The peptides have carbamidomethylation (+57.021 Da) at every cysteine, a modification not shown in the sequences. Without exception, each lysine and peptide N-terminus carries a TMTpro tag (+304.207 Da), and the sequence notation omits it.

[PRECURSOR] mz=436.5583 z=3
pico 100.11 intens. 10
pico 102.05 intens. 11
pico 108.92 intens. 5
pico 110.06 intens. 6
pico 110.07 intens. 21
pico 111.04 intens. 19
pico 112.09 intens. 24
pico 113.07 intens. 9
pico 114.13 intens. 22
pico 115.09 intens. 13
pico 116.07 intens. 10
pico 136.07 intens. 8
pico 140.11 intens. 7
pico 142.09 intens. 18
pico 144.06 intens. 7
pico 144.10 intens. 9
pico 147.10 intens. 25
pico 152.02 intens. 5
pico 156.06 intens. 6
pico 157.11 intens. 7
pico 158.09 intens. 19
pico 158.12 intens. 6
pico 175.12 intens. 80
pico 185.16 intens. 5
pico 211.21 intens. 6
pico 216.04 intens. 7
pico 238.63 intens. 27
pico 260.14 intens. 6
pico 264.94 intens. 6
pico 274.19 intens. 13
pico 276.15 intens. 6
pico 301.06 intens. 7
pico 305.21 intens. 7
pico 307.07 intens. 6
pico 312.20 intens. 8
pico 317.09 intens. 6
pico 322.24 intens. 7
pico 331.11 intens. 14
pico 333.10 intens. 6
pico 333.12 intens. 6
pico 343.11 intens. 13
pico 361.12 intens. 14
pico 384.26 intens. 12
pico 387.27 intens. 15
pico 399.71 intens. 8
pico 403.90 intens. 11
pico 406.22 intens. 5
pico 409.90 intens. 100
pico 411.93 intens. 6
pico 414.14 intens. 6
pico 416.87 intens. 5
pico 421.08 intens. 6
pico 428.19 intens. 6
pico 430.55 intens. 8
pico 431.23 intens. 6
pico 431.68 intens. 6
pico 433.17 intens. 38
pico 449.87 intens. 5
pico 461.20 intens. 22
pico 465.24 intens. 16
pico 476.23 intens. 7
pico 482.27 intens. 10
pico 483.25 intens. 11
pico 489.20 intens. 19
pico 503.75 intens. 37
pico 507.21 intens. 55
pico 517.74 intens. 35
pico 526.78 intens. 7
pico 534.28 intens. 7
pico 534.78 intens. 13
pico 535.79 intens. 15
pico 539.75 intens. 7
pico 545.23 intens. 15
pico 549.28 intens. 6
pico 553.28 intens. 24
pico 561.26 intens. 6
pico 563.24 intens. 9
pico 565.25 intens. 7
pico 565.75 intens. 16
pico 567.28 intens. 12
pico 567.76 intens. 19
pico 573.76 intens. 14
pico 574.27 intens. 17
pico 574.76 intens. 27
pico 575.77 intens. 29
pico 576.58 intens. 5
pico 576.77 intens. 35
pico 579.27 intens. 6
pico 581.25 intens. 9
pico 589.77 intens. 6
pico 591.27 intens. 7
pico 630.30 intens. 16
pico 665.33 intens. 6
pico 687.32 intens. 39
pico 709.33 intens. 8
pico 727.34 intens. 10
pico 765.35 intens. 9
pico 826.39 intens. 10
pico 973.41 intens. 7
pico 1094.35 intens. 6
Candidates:
#1 CRGY(ph)LVR, high, 99%
Modified residues: phosphorylation on Y4 | Molecular formula: C47[13C]7H92N15[15N]2O16PS | Theoretical neutral mass: 1306.6542 Da | Share of listed intensity explained: 25% | Backbone bonds with an ion: 6 of 6 | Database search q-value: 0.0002 | Stretches of unproven order: none
Peak annotations: immonium R-17 112.09, immonium Y 136.07, y1-18 157.11, y1-17 158.09, y1 175.12, immonium Y(ph) 216.04, y2 274.19, tag ion 305.21, y3 387.27, parent-98(3+) 403.90, GY(ph)L internal 414.14, parent-18(3+) 430.55, b4(2+) 461.20, b1 465.24, b5(2+) 517.74, b6(2+) 567.28, y4 630.30, y5 687.32, y6-17 826.39

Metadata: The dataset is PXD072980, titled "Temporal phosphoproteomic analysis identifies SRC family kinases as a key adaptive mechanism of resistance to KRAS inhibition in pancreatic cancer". The sample is from Homo sapiens. Recorded for this sample: material: pancreatic cancer cells. The digesting enzyme was trypsin. Note that the data were acquired on Orbitrap Exploris 480 with HCD fragmentation.